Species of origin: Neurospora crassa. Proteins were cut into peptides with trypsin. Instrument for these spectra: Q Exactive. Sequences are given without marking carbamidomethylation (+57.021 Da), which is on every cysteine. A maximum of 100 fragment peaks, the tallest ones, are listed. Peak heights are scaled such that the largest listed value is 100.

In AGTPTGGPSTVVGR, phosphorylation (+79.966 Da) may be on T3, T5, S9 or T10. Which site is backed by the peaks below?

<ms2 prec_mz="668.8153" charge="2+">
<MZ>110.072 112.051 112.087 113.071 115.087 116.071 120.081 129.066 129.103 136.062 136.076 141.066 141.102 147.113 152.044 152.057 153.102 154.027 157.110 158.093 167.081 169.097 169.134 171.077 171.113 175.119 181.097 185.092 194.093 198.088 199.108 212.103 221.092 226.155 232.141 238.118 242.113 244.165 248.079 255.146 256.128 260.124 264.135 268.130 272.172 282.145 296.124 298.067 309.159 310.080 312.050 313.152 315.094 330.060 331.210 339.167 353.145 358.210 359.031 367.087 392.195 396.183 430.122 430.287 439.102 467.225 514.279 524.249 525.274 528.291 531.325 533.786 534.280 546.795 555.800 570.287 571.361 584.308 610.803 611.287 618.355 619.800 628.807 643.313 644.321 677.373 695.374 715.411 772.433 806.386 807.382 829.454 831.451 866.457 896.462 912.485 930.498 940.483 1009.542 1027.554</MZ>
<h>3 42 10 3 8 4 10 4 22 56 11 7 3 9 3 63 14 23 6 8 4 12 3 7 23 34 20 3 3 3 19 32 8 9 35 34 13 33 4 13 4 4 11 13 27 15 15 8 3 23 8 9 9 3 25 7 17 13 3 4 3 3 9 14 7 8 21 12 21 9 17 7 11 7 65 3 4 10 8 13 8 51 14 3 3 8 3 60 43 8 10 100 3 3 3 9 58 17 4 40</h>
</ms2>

T3 bears the modification, and the peptide is AGT(ph)PTGGPSTVVGR. The assignment to T3 agrees with b3 at 310.080, y10 at 930.498 and y11 at 1027.554, while the assignment to T5 does not. The ions y7 at 715.411, y9 at 829.454 and y10 at 930.498 fit T3 and not S9. There is a fit between y7 at 715.411, y9 at 829.454 and y10 at 930.498 and T3, and none between y7 at 715.411, y9 at 829.454 and y10 at 930.498 and T10.

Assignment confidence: very strong, 99%
Identified fragments:
- 112.087: imm(R-NH3)
- 129.066: b2
- 157.110: y1-H2O
- 158.093: y1-NH3
- 167.081: internal PS-H2O
- 171.113: internal PT-CO
- 175.119: y1
- 181.097: internal PT-H2O
- 185.092: internal PS
- 199.108: internal PT
- 212.103: b3-H3PO4
- 232.141: y2
- 238.118: internal PTG-H2O
- 242.113: internal GPS
- 256.128: internal PTG
- 309.159: b4-H3PO4
- 310.080: b3
- 313.152: internal PTGG
- 331.210: y3
- 358.210: y7^2+
- 467.225: b6-H3PO4
- 514.279: y11^2+
- 524.249: b7-H3PO4
- 531.325: y5
- 555.800: y12-H3PO4^2+
- 584.308: y13-H3PO4^2+
- 618.355: y6
- 715.411: y7
- 772.433: y8
- 829.454: y9
- 912.485: y10-H2O
- 930.498: y10
- 1009.542: y11-H2O
- 1027.554: y11